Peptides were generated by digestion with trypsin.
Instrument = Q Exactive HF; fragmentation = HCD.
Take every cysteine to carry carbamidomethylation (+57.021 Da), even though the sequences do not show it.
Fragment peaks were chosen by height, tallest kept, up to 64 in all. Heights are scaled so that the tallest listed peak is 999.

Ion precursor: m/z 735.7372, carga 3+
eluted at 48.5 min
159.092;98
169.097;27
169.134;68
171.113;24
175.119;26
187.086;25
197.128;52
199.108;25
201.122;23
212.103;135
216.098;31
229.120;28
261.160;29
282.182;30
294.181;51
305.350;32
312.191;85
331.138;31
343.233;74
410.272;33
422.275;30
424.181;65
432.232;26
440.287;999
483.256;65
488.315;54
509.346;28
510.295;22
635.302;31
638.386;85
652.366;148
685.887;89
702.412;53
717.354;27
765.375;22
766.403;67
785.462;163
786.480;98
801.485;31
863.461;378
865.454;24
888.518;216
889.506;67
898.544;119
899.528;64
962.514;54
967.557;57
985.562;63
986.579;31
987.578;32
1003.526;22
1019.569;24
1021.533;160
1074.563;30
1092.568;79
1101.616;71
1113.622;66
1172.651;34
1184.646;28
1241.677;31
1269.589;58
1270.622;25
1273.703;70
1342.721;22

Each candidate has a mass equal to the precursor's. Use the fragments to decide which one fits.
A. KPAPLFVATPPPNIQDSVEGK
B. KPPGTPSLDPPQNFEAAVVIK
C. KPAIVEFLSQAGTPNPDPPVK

Best fit: C

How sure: confident
Ion assignments:
y3	343.233
y4	440.287
y6	652.366
y7	766.403
y8	863.461
y8++	432.232
y10	1021.533
y11	1092.568
b4	410.272
b5	509.346
b6	638.386
b7	785.462
b8	898.544
b9	985.562
b10	1113.622
b11	1184.646
b12	1241.677
b13	1342.721
y4-H2O	422.275
y10-H2O	1003.526
y11-H2O	1074.563
b4-NH3++	197.128
b9-H2O	967.557
PA internal	169.097
TP-CO internal	171.113
TP internal	199.108
LS internal	201.122
PN internal	212.103
SQ internal	216.098
VE internal	229.120
FL internal	261.160
PAI internal	282.182
PPV internal	294.181
PNPD internal	424.181
PAIVE internal	510.295